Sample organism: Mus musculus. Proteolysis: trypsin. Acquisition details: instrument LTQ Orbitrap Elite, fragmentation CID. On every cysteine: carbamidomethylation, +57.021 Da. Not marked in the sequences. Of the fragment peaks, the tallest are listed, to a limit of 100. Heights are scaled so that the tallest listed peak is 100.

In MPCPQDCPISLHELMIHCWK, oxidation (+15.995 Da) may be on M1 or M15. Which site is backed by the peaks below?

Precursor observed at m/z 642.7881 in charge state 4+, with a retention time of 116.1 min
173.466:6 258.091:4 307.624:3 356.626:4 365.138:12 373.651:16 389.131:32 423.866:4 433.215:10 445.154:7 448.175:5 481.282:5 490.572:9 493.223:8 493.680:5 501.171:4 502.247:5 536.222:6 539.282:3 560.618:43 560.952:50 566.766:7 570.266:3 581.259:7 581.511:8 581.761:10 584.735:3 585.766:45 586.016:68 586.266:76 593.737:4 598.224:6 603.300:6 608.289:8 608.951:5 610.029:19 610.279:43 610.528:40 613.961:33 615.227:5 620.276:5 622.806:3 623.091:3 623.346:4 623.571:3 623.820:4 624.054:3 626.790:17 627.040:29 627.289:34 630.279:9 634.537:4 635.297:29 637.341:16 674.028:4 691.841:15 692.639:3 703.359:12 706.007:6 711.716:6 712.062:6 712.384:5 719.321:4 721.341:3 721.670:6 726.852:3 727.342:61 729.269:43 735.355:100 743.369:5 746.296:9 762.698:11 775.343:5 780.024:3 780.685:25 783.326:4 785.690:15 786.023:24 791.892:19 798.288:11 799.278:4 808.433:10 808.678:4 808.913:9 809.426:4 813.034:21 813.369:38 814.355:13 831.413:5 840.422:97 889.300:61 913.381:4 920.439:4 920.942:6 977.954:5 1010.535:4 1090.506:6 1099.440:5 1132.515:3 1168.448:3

M15 carries the modification: MPCPQDCPISLHELM(+15.99)IHCWK. y11++ at 735.355, y13++ at 840.422 and b7 at 889.300 will fit M15 but will not fit M1.

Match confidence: 0.99
Assigned peaks: 735.355 is y11++; 840.422 is y13++; 586.266 is y18++++ 2nd isotope; 586.016 is y18++++ isotope; 889.300 is b7; 727.342 is y17+++; 560.952 is y13+++ isotope; 585.766 is y18++++; 560.618 is y13+++; 729.269 is b6; 610.279 is y19++++ isotope; 610.528 is y19++++ 2nd isotope; 813.369 is y19+++ isotope; 613.961 is y14+++; 389.131 is b3; 635.297 is y9++; 780.685 is y18+++; 813.034 is y19+++; 610.029 is y19++++; 791.892 is y12++; 626.790 is y9-NH3++; 691.841 is y10++; 703.359 is y11-CH4SO++; 490.572 is y11+++; 630.279 is y4; 493.223 is y3; 566.766 is y8++; 920.942 is y14++ isotope; 603.300 is y9-CH4SO++; 1090.506 is y17++; 598.224 is int PCPQD; 502.247 is y7++; 743.369 is y5; 831.413 is y13-H2O++; 1099.440 is b9; 977.954 is y15++; 913.381 is b15++; 920.439 is y14++; 423.866 is y9+++; 783.326 is b13++; 258.091 is int PC; 1168.448 is b10-H2O; 692.639 is b17+++; 1132.515 is y8